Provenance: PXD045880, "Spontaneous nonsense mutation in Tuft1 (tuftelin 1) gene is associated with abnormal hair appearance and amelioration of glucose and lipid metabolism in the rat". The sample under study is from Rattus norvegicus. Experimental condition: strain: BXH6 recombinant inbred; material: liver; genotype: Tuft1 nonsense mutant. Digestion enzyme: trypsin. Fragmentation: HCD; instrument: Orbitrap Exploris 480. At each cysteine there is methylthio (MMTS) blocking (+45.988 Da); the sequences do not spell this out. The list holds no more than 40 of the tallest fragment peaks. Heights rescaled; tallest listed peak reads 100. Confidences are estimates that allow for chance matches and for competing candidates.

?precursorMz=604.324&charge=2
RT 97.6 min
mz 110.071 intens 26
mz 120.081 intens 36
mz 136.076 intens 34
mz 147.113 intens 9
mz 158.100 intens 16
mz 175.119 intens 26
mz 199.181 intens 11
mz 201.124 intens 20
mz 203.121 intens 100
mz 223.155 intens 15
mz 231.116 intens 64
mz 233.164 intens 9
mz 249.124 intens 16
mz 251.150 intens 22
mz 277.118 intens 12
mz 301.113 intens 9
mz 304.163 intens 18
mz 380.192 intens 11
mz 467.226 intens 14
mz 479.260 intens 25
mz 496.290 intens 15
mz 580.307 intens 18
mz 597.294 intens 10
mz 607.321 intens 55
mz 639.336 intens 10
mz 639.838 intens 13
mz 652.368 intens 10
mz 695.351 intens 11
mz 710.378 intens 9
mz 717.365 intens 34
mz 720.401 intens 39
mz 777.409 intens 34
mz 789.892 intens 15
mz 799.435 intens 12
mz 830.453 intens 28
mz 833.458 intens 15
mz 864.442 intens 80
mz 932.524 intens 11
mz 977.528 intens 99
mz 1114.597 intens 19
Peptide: MVLSGCAIIVR
P(correct): 99%
Not ruled out: -
Share of listed intensity explained: 41%
Backbone bonds with an ion: 4 of 10
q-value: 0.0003
Protein match: Staphylococcal nuclease domain-containing protein 1 (Snd1, Q66X93)
Position in protein: 25-35
Observed mass: 1206.633 Da
Order taken from the database: M1-V2, G5-V10
Peak labels:
mz 110.071 intens 26 ?
mz 120.081 intens 36 ?
mz 136.076 intens 34 ?
mz 147.113 intens 9 ?
mz 158.100 intens 16 ?
mz 175.119 intens 26 y1
mz 199.181 intens 11 ?
mz 201.124 intens 20 int. LS
mz 203.121 intens 100 a2
mz 223.155 intens 15 ?
mz 231.116 intens 64 b2
mz 233.164 intens 9 ?
mz 249.124 intens 16 ?
mz 251.150 intens 22 ?
mz 277.118 intens 12 ?
mz 301.113 intens 9 ?
mz 304.163 intens 18 ?
mz 380.192 intens 11 ?
mz 467.226 intens 14 ?
mz 479.260 intens 25 ?
mz 496.290 intens 15 ?
mz 580.307 intens 18 ?
mz 597.294 intens 10 ?
mz 607.321 intens 55 ?
mz 639.336 intens 10 ?
mz 639.838 intens 13 ?
mz 652.368 intens 10 ?
mz 695.351 intens 11 ?
mz 710.378 intens 9 ?
mz 717.365 intens 34 ?
mz 720.401 intens 39 ?
mz 777.409 intens 34 y7
mz 789.892 intens 15 ?
mz 799.435 intens 12 ?
mz 830.453 intens 28 ?
mz 833.458 intens 15 ?
mz 864.442 intens 80 y8
mz 932.524 intens 11 ?
mz 977.528 intens 99 y9
mz 1114.597 intens 19 ?